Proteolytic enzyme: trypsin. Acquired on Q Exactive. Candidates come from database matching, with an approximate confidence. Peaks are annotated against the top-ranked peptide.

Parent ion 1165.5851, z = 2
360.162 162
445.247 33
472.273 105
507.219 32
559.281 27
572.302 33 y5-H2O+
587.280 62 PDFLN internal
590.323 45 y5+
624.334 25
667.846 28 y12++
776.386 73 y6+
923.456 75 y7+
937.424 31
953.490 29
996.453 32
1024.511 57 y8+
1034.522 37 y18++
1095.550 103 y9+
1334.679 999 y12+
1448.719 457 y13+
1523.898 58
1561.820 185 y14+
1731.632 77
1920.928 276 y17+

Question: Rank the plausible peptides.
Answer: VYFPDFLNPAAATFWSNEIK (prob. 0.99)

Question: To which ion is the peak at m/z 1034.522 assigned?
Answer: At m/z 1034.522 the ion is y18++, which denotes the last 18 residues (FPDFLNPAAATFWSNEIK), charge 2+.

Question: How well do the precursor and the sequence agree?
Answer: With a calculated m/z of 1165.5782, the error comes to +5.9 ppm.